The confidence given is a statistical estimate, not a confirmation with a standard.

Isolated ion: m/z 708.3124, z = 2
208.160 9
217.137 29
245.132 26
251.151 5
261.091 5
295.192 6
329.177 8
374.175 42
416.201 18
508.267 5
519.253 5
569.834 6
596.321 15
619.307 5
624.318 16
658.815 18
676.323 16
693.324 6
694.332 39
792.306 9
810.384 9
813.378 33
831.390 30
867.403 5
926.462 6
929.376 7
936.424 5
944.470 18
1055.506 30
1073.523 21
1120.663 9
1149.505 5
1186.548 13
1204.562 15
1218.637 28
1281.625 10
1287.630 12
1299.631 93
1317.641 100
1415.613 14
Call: LMELHGEGS[+79.9663]SSGK[+4.0251] (confidence 60%) / LMELHGEGSS[+79.9663]SGK[+4.0251] (confidence 30%)
Localization is not certain.
Source protein: Small ribosomal subunit protein eS1 (RPS3A, P61247) | Precursor neutral mass: 1414.610 Da
Peak annotations for the leading candidate: 208.16 is y2; 217.14 is a2; 245.13 is b2; 251.15 is internal-LH; 261.09 is internal-ME; 295.19 is y3; 374.18 is b3; 416.20 is y9-H3PO4²⁺; 508.27 is y6-H3PO4; 596.32 is a5; 624.32 is b5; 694.33 is y8-H3PO4; 792.31 is y8; 810.38 is b7; 831.39 is y9-H3PO4; 867.40 is b8; 929.38 is y9; 936.42 is b9-H3PO4; 944.47 is y10-H3PO4; 1073.52 is y11-H3PO4; 1204.56 is y12-H3PO4; 1415.61 is precursor

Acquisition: The sample under study is from Homo sapiens. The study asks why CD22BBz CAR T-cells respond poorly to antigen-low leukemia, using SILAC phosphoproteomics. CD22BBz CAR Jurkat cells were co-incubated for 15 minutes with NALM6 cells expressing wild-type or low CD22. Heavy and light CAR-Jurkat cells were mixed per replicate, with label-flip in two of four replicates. Proteolysis: trypsin. Spectra were acquired on Q Exactive HF-X. Where isotope peaks gave a fragment's charge, it was converted to its singly charged m/z.